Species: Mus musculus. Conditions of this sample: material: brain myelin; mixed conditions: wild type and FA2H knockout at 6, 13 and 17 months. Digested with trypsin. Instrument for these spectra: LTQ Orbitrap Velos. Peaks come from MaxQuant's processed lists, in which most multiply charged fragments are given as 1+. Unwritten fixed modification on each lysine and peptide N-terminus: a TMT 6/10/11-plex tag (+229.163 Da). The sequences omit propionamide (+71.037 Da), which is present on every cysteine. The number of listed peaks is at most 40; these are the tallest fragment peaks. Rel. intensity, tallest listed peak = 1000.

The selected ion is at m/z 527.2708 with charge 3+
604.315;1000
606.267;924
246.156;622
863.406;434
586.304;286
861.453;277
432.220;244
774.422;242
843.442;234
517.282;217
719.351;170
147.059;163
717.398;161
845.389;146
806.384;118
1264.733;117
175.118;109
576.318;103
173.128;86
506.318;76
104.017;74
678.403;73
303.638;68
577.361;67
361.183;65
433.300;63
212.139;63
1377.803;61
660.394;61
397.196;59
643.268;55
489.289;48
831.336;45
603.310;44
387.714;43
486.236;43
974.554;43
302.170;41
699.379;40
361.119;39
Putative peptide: TS[Formyl]ASIGSLCADAR [50%]; or T[Formyl]SASIGSLCADAR [20%]; or TSAS[Formyl]IGSLCADAR [15%]
Source protein: Myelin proteolipid protein (Plp1, P60202)
Species: Mus musculus
Labelled peaks, taking the likeliest candidate:
604.315;1000 b4
606.267;924 y5
246.156;622 y2
863.406;434 y8
586.304;286 b4-H2O
861.453;277 b7
432.220;244 y4
774.422;242 b6
843.442;234 b7-H2O
517.282;217 b3
719.351;170 y6
147.059;163 unknown
717.398;161 b5
845.389;146 y8-H2O
806.384;118 y7
1264.733;117 unknown
175.118;109 y1
576.318;103 a4
173.128;86 unknown
506.318;76 unknown
104.017;74 unknown
678.403;73 unknown
303.638;68 y5 2+
577.361;67 unknown
361.183;65 y3
433.300;63 unknown
212.139;63 unknown
1377.803;61 unknown
660.394;61 unknown
397.196;59 unknown
643.268;55 unknown
489.289;48 a3
831.336;45 unknown
603.310;44 unknown
387.714;43 unknown
486.236;43 unknown
974.554;43 unknown
302.170;41 unknown
699.379;40 unknown
361.119;39 internal CAD